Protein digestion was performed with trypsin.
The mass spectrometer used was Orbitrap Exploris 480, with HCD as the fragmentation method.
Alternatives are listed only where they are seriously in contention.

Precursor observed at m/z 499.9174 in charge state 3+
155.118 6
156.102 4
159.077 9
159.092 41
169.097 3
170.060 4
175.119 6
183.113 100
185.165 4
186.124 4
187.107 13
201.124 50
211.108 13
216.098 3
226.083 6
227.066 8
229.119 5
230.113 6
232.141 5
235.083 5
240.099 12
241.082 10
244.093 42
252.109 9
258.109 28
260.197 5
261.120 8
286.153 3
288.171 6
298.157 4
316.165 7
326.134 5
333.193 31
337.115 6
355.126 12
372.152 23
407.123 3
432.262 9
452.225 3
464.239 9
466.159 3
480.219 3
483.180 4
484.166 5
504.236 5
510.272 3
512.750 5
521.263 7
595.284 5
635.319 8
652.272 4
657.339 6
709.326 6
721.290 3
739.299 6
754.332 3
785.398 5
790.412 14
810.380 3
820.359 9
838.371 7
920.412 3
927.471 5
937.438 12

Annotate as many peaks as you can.
333.193 is y2 +WK, 432.262 is y3 +V, 790.412 is y7, 927.471 is y8 +H, 464.239 is y8^2, 521.263 is y9^2 +N, 635.319 is y11^2 +DI, 229.119 is b2 +EV, 316.165 is y2-17, 512.750 is y9-17^2, 211.108 is b2-18, 326.134 is b3-18, 201.124 is a2, 480.219 is internal-DINH, 159.092 is immonium W

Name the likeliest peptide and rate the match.
EVDINHGDSVVWK [0.99]

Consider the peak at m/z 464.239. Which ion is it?
m/z 464.239, ion y8^2, the last 8 residues (HGDSVVWK), charge 2+.